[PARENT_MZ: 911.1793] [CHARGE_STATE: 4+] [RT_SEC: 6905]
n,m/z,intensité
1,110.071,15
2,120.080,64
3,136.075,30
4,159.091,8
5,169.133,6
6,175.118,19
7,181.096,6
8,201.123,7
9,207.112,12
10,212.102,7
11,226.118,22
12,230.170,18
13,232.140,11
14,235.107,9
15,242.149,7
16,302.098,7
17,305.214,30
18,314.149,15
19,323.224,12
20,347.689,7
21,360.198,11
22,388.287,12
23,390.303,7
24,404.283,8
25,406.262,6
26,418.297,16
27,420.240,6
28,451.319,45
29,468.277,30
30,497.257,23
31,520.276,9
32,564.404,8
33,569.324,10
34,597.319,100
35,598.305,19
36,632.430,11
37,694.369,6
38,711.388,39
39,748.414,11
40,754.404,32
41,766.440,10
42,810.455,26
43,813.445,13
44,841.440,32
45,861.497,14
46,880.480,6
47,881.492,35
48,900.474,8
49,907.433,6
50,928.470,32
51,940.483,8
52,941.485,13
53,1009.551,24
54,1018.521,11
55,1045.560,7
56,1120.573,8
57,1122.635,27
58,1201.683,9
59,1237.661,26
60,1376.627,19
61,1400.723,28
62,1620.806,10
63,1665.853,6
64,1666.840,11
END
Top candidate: [TMTpro]-YEPFSFADDIGSNNC[Carbamidomethyl]GYYDLQAVLTHQGR
Match confidence: 99%
Mods: a TMTpro tag on the N-terminus and carbamidomethylation on C15
Precursor mass error: +0.8 ppm
Share of listed intensity explained: 65%
Observed mass: 3640.688 Da
Order not fixed by the main ion series: F6-D9, I10-C15, G16-Y17
Fragment annotation:
* 110.071 = imm. H
* 120.080 = imm. F
* 136.075 = imm. Y
* 175.118 = y1
* 207.112 = int FS-CO
* 232.140 = y2
* 235.107 = int FS
* 242.149 = int LQ
* 302.098 = int ADD
* 305.214 = whole tag
* 360.198 = y3
* 468.277 = b1
* 497.257 = y4
* 569.324 = a2
* 597.319 = b2
* 598.305 = y5
* 694.369 = b3
* 711.388 = y6
* 810.455 = y7
* 813.445 = a4
* 841.440 = b4
* 881.492 = y8
* 900.474 = a5
* 928.470 = b5
* 1009.551 = y9
* 1122.635 = y10
* 1237.661 = y11
* 1376.627 = b9
* 1400.723 = y12
* 1620.806 = y14

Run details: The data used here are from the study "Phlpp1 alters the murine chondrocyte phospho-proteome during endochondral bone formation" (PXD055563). The biological source of the sample is Mus musculus. Sample conditions: material: chondrocytes; extract: total protein (unenriched); fraction: 02. Protein digestion was performed with trypsin. Data were collected on Orbitrap Fusion Lumos.